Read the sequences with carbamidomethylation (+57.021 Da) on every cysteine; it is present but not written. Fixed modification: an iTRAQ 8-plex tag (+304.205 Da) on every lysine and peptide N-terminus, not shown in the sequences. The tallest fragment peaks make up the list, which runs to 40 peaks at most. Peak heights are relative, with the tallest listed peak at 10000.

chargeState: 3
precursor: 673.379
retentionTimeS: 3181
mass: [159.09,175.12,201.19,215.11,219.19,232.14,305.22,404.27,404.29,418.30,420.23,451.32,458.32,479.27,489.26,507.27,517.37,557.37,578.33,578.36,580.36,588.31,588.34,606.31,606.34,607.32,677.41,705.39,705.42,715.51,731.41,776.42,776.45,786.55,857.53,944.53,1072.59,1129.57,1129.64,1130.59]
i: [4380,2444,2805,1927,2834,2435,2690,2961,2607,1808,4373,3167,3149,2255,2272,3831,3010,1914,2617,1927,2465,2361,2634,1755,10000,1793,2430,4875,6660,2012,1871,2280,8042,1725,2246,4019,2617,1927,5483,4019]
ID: DSVVALGGASWNVLLGR
Certainty: very strong
Modifications: only the fixed ones
Theoretical neutral mass: 2017.1263 Da
Bond coverage: 10 of 16
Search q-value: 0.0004
Residues the ladder does not order: L6-G7, G8-A9, S10-N12, V13-L15
Assigned peaks: b3 (606.34) | b5 (776.45) | b4 (705.42) | imm W (159.09) | b1 (420.23) | y8 (944.53) | b2 (507.27) | cleaved tag (305.22) | b3-H2O (588.34) | a3 (578.33) | y10 (1072.59) | y1 (175.12) | y2 (232.14) | a4 (677.41) | b2-H2O (489.26) | a2 (479.27) | y2-NH3 (215.11) | y5 (557.37)

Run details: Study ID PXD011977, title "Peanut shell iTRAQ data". The sample is from Arachis hypogaea. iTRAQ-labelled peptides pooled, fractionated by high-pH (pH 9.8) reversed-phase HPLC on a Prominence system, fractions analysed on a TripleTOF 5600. Recorded for this sample: run type: fraction series; material: shell; extract: high-pH reversed-phase peptide fraction; itraq channels: mixed treatment conditions. Proteins were cut into peptides with trypsin. Acquisition instrument: TripleTOF 5600.